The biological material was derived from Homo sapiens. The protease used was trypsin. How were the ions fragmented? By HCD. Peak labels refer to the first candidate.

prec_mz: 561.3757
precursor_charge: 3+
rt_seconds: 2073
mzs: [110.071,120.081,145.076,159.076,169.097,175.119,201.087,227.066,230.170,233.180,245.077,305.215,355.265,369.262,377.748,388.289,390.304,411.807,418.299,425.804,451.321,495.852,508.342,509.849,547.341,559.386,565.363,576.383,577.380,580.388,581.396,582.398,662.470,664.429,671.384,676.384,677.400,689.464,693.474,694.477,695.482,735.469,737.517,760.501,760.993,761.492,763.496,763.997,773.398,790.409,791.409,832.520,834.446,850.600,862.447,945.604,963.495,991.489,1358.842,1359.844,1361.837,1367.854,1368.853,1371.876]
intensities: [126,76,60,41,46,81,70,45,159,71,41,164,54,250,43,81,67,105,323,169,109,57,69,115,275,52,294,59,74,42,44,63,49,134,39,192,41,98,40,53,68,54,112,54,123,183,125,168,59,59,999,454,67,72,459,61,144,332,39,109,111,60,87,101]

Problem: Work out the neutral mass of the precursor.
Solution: First m/z − 1.00728, then × 3: 1681.105 Da.

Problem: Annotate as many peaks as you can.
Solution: 451.321 y1 +K(tmtpro), 508.342 y2 +G, 565.363 y3 +G, 664.429 y4 +V, 735.469 y5 +A, 832.520 y6 +P, 945.604 y7 +I, 737.517 b1 +(tmtpro)-K(tmtpro), 369.262 b1++, 850.600 b2 +I, 425.804 b2++, 509.849 b4++ +PA, 559.386 b5++ +V, 305.215 intact tag

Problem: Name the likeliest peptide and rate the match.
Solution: (tmtpro)-K(tmtpro)IPAVGGK(tmtpro), probability 0.99